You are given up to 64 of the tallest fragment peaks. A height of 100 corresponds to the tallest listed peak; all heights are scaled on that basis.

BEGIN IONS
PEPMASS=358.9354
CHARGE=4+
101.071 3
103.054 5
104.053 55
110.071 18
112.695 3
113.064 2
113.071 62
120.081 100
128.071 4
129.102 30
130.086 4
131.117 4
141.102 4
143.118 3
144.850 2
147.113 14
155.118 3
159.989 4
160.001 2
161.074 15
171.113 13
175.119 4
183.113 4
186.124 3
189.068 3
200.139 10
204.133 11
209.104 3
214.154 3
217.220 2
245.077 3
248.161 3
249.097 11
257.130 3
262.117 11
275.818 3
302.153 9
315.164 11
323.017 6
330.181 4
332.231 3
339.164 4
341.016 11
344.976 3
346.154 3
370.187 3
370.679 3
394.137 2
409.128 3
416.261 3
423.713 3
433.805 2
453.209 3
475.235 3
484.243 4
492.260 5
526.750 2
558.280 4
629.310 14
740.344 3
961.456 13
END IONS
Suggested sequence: LGMFNIQHC(+57.02)K(+57.02)K
Match confidence: medium
Measured neutral mass: 1431.712 Da
Identified fragments: 101.071: imm. Q | 104.053: imm. M | 110.071: imm. H | 120.081: imm. F | 129.102: y1-H2O+ | 130.086: y1-NH3+ | 143.118: a2+ | 147.113: y1+ | 161.074: int GM-CO | 171.113: b2+ | 189.068: int GM | 262.117: int FN | 302.153: b3+ | 315.164: y4++ | 332.231: y2+ | 346.154: int C(+57.02)K(+57.02) | 370.679: y5-NH3++ | 475.235: y3-NH3+ | 484.243: y7-NH3++ | 492.260: y3+ | 740.344: y5-NH3+

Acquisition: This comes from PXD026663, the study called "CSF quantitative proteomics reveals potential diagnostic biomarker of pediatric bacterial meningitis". Sampled organism(s): Homo sapiens. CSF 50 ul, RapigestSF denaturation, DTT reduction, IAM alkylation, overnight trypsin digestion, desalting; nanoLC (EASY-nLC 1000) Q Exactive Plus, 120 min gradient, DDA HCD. Recorded for this sample: material: cerebrospinal fluid. For digestion, trypsin was used. Fragment peaks have been charge-reduced to 1+ wherever their charge could be determined.